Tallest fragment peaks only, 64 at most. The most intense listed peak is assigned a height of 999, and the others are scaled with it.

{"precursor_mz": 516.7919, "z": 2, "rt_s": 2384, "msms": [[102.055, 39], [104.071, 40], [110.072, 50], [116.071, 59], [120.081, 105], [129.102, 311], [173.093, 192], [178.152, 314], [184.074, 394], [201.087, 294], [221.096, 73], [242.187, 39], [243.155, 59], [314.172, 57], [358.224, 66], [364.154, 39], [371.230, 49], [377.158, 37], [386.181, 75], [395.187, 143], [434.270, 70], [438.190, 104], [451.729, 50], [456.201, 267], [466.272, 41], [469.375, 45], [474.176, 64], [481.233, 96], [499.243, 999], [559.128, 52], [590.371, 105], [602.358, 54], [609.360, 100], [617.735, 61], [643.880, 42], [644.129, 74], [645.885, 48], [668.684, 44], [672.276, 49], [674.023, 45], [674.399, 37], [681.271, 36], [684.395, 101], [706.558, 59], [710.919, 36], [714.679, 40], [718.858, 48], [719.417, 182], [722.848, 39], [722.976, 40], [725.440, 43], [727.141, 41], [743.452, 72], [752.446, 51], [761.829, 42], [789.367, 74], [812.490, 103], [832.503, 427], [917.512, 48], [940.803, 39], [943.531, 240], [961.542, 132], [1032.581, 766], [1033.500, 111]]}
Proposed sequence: AELEKLKMA
Confidence: 99%
Modifications: none | Molecular formula: C45H81N11O14S | Calculated mass: 1031.5685 Da | Bond coverage: 7 of 8 | Neutral mass: 1031.569 Da
Assigned peaks: 102.06 is Imm-E, 173.09 is a2, 201.09 is b2, 221.10 is y2, 314.17 is b3, 371.23 is int. LEK, 590.37 is y5, 684.40 is b6, 719.42 is y6, 812.49 is b7, 832.50 is y7, 943.53 is b8, 961.54 is y8, 1032.58 is p

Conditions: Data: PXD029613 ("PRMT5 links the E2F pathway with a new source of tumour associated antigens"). Sampled organism(s): Homo sapiens. No enzymatic digestion preceded the measurement of these peptides. These spectra were measured on Orbitrap Fusion Lumos.